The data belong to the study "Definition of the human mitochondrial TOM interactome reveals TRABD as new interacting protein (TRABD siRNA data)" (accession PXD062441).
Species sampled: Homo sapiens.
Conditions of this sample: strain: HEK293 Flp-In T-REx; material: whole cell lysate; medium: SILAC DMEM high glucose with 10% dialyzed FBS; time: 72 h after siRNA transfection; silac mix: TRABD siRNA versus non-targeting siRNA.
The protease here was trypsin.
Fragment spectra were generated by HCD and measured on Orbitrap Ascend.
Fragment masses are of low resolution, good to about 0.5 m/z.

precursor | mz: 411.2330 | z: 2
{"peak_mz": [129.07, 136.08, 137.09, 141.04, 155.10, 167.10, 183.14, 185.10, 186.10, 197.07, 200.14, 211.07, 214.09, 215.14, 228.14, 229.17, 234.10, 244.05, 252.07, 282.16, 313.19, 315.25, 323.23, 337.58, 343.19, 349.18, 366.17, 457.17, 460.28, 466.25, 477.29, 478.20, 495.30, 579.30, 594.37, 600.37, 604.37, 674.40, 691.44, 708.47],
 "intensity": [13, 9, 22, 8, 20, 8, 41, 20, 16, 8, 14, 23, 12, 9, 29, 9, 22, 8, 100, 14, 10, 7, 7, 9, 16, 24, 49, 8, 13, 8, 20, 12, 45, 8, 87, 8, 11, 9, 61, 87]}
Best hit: LNVENPK(+8.01) (99%)
Modifications: a heavy SILAC label on K7
Formula: C29[13C]6H60N8[15N]2O12
Backbone bonds with an ion: 6 of 6
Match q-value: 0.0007
From protein: Beta-galactosidase (lacZ, P00722)
Location: 294-300
Order taken from the database: none
Ions assigned:
137.09	y1-H2O
155.10	y1
200.14	a2
211.07	b2-NH3
228.14	b2
234.10	y2-H2O
252.07	y2
349.18	y3-NH3
366.17	y3
477.29	y4-H2O
495.30	y4
594.37	y5
708.47	y6